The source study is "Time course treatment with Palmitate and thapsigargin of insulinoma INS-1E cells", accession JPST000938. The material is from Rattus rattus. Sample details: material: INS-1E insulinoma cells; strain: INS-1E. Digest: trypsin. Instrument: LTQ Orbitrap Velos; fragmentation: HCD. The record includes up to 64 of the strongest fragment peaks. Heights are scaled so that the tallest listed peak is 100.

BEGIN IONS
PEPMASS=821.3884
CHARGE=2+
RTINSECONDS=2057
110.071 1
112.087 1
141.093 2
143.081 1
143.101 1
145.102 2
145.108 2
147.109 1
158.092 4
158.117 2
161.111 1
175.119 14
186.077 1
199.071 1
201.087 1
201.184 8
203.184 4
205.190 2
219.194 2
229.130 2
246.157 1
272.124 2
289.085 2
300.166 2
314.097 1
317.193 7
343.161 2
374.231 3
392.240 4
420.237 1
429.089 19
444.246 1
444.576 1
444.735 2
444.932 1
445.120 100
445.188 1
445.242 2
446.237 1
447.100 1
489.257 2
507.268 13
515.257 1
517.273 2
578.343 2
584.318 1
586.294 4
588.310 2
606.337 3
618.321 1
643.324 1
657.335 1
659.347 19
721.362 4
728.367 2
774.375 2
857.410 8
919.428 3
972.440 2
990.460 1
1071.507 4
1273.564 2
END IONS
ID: [iTRAQ8plex]-SDVDM[Oxidation]DAAAEAAR
Reliability: 0.99
Mass error: +0.2 ppm | Share of listed intensity explained: 37% | Protein match: Rho guanine nucleotide exchange factor 11 (Arhgef11, Q9ES67) | Measured neutral mass: 1640.762 Da
Annotated peaks: 175.119: y1, 246.157: y2, 317.193: y3, 446.237: y4, 517.273: y5, 588.310: y6, 659.347: y7, 774.375: y8, 392.240: b1, 507.268: b2, 606.337: b3, 721.362: b4, 158.092: y1-NH3, 229.130: y2-NH3, 300.166: y3-NH3, 857.410: y9-CH4SO, 972.440: y10-CH4SO, 1071.507: y11-CH4SO, 489.257: b2-H2O, 919.428: b6-CH4SO, 990.460: b7-CH4SO, 578.343: a3, 272.124: int AAE, 343.161: int AAAE, 112.087: Imm-R-NH3